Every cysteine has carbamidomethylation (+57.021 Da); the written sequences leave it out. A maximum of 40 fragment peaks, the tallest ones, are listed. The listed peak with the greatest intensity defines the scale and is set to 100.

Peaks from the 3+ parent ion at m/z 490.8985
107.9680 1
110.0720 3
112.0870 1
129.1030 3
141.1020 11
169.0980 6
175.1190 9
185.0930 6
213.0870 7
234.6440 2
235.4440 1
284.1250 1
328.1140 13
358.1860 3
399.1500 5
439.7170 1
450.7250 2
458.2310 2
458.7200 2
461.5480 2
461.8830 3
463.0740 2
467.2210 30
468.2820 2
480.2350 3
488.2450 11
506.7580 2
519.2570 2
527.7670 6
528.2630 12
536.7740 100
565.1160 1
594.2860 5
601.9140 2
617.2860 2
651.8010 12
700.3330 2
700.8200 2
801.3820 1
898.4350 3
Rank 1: APDDPPGSHEHRR
Estimated confidence: very high, 99%
Modified residues: none; Monoisotopic mass: 1469.6760 Da; Mass error: -1.6 ppm; Matched intensity: 86%; Cleavages seen: 8 of 12; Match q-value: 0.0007; Observed mass: 1469.674 Da; Order not fixed by the main ion series: G7-E10, H11-R12
Peak identities: imm. H 110.0720; imm. R-17 112.0870; a2 141.1020; b2 169.0980; y1 175.1190; int PD-28 185.0930; int PD 213.0870; y3(2+) 234.6440; b3 284.1250; int PDD 328.1140; b4 399.1500; y7(2+) 439.7170; y12(3+) 467.2210; y3 468.2820; y8(2+) 488.2450; y9-18(2+) 527.7670; y9-17(2+) 528.2630; y9(2+) 536.7740; y10(2+) 594.2860; y11(2+) 651.8010; y12(2+) 700.3330

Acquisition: The study covers Homo sapiens and Burkholderia thailandensis. Conditions of this sample: extract: total lysate (input); fraction: gel band 9. The sample was digested using trypsin. Source instrument: Q Exactive.